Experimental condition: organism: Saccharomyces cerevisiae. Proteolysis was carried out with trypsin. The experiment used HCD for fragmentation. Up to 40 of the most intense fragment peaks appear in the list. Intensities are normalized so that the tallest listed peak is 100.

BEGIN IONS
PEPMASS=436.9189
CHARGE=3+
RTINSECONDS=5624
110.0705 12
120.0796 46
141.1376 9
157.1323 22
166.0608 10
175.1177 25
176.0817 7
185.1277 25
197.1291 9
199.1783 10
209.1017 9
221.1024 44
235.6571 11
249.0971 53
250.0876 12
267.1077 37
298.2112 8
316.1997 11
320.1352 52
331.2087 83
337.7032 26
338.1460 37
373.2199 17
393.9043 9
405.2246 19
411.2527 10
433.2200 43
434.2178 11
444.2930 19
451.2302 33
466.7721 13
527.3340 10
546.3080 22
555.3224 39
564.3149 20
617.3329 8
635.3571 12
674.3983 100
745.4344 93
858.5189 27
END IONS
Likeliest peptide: LIAYQREFLR (tentative, 40%); something unlisted (tentative, 60%)
Neutral mass: 1307.735 Da
Labelled peaks: immonium F (120.0796), y1 (175.1177), a2 (199.1783), b3 (298.2112), b6 2+ (373.2199), int. REF (433.2200), y4-H2O (546.3080), y4 (564.3149), b6 (745.4344)